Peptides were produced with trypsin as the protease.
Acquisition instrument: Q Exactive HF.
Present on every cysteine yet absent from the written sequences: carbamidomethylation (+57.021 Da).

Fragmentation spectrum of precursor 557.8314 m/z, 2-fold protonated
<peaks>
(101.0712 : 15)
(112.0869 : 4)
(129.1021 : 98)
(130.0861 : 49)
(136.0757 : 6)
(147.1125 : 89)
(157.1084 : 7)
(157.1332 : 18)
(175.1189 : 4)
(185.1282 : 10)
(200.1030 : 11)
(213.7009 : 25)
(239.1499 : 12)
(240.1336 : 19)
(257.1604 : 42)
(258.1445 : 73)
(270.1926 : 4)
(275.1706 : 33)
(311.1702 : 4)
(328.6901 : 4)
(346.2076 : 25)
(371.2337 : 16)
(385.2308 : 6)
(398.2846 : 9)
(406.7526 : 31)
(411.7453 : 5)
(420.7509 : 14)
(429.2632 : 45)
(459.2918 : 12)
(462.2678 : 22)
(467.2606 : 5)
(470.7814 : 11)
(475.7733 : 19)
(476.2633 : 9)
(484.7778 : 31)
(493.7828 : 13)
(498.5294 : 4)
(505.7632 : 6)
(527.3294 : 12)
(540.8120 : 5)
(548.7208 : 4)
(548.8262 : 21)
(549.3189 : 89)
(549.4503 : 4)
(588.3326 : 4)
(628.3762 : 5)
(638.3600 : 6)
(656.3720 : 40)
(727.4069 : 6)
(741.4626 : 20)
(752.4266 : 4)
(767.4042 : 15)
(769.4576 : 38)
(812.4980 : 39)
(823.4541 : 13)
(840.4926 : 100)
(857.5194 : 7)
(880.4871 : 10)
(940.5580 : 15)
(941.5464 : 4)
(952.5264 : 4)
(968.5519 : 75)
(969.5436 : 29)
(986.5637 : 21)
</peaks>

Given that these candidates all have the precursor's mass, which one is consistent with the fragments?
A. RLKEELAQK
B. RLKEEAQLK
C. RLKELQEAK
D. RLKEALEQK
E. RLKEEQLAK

The answer is RLKEELAQK, option A.

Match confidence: near certain
Ion assignments: y1 = 147.1125; y2 = 275.1706; y3 = 346.2076; y4 = 459.2918; y5 = 588.3326; b2 = 270.1926; b3 = 398.2846; b4 = 527.3294; b5 = 656.3720; b5(2+) = 328.6901; b6 = 769.4576; b6(2+) = 385.2308; b7 = 840.4926; b7(2+) = 420.7509; b8 = 968.5519; b8(2+) = 484.7778; y1-H2O = 129.1021; y1-NH3 = 130.0861; y2-H2O = 257.1604; y2-NH3 = 258.1445; y8-H2O(2+) = 470.7814; b5-H2O = 638.3600; b6-NH3 = 752.4266; b7-H2O(2+) = 411.7453; b8-H2O(2+) = 475.7733; b8-NH3(2+) = 476.2633; a5 = 628.3762; a6 = 741.4626; a7 = 812.4980; a8 = 940.5580; parent-H2O(2+) = 548.8262; parent-NH3(2+) = 549.3189; int. LA-CO = 157.1332; int. LA = 185.1282; int. AQ = 200.1030; imm. Q = 101.0712; imm. R-NH3 = 112.0869